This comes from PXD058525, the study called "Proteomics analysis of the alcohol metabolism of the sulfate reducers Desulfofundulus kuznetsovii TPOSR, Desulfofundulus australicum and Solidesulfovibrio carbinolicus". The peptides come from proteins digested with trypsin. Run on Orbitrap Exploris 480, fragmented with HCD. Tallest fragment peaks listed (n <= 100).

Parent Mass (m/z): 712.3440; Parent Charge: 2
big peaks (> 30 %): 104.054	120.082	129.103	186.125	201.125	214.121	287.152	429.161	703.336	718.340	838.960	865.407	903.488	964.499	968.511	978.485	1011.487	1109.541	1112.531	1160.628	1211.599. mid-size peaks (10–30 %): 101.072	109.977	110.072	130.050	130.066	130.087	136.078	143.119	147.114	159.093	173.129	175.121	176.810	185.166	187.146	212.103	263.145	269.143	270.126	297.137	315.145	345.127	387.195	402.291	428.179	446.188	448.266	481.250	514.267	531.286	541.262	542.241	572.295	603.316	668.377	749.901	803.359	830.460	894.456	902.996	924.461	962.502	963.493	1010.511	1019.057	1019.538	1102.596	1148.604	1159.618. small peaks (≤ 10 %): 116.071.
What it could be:
* QWMLFDAQQEK - 0.99
Modifications: none
Elemental formula: C64H94N16O19S
Theoretical neutral mass: 1422.6602 Da
Precursor mass error: +9.3 ppm
Share of listed intensity explained: 43%
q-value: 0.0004
From protein: Type I-C CRISPR-associated protein Cas8c/Csd1 (cas8c, A0A4P6HIV2)
Protein positions: 217-227
Measured neutral mass: 1422.673 Da
Fragment assignments:
  147.11 y1
  603.32 y5
  718.34 y6
  865.41 y7
  978.49 y8
  1109.54 y9
  315.15 b2
  446.19 b3
  129.10 y1-H2O
  130.09 y1-NH3
  387.20 y3-NH3
  514.27 y4-H2O
  297.14 b2-H2O
  428.18 b3-H2O
  429.16 b3-NH3
  541.26 b4-H2O
  542.24 b4-NH3
  803.36 b6-H2O
  101.07 a1
  287.15 a2
  703.34 p-H2O^2+
  104.05 immonium M
  120.08 immonium F
  159.09 immonium W